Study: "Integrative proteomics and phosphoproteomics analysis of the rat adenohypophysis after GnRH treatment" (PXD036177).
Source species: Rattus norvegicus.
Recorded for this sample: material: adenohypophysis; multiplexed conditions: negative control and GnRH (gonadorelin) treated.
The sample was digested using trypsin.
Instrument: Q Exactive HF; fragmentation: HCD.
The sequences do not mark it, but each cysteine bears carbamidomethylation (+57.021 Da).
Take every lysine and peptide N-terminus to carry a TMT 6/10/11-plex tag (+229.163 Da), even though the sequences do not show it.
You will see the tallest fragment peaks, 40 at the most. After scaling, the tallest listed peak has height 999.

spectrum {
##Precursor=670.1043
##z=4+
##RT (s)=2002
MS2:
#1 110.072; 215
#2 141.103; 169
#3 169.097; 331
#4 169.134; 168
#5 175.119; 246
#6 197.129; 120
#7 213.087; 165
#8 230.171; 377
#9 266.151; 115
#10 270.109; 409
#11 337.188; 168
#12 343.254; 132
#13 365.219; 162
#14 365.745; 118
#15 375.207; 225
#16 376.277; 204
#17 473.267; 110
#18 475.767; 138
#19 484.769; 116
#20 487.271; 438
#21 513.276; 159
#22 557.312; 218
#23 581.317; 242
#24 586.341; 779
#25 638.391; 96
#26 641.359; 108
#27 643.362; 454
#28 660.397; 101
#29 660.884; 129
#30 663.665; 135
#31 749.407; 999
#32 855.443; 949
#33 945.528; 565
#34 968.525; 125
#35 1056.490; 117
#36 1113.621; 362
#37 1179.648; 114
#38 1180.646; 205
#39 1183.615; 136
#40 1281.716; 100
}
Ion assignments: 175.119 (y1 +R), 581.317 (y5), 749.407 (y7 +PA), 375.207 (y7^2), 945.528 (y9 +PV), 473.267 (y9^2), 1113.621 (y11 +PA), 557.312 (y11^2), 1281.716 (y13 +PA), 641.359 (y13^2), 487.271 (b3 +DAA), 586.341 (b4 +V), 643.362 (b5 +G), 855.443 (b7 +PD), 968.525 (b8 +L), 141.103 (int. AP-CO), 169.097 (int. AP), 169.134 (int. PV-CO), 197.129 (int. PV), 213.087 (int. PD), 266.151 (int. PAP), 270.109 (int. GPD), 337.188 (int. APAP), 365.219 (int. PAPV), 110.072 (imm H), 230.171 (cleaved tag)
Best candidate: DAAVGPDLGAGGDAPAPAPVPAPAHTR
Probability correct: 0.90
Modifications: only the fixed ones
Formula: C114[13C]4H186N33[15N]O37
Theoretical neutral mass: 2676.3823 Da
Precursor error: +2.2 ppm
Share of listed intensity explained: 81%
Bond coverage: 11 of 26
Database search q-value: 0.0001
Precursor neutral mass: 2676.388 Da